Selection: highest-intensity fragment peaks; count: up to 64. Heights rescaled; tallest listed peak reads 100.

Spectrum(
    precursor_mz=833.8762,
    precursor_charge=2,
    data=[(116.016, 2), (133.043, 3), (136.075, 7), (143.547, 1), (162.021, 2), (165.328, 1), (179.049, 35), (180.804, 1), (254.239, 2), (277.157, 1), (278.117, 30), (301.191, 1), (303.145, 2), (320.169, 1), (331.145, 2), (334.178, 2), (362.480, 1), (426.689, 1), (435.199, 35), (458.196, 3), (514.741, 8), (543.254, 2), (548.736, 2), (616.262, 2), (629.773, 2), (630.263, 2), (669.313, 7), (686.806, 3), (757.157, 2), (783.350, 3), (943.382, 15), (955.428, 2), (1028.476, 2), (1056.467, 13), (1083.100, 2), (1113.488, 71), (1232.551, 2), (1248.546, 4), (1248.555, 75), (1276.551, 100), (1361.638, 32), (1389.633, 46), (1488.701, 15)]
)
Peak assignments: y1 +C(cam) 179.049; y2 +V 278.117; y10 1232.551; b2 +YR 320.169; b3 +D 435.199; b5 +PH 669.313; b6 +N 783.350; b7 +C(cam) 943.382; b8 +L 1056.467; b9 +G 1113.488; b10 +Y 1276.551; b11 +I 1389.633; b12 +V 1488.701; b2-17 303.145; b9-17(2+) 548.736; b10-18(2+) 629.773; b10-17(2+) 630.263; b11-17(2+) 686.806; a8 1028.476; a10 1248.555; a11 1361.638; internal C(cam)LG 331.145; internal LGY 334.178; imm C(cam) 133.043; imm Y 136.075
Candidates, best first:
- YRDPHNC(cam)LGYIVC(cam) - 99%
Elemental formula: C72H107N21O21S2; Backbone bonds with an ion: 10 of 12; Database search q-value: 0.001; Source protein: Chitin-binding type-2 domain-containing protein (NEMVEDRAFT_v1g180912, A7RQV4); Taxon: Nematostella vectensis; Precursor neutral mass: 1665.738 Da; Peptide ends: one end was not made by the enzyme; Order not fixed by the main ion series: Y1-R2, P4-H5

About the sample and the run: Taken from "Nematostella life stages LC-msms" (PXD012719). Species of origin: Nematostella vectensis. Protein digestion was performed with trypsin. MS/MS acquired on Q Exactive. Multiply charged fragments may be listed at their singly charged m/z, since the data were charge-deconvoluted.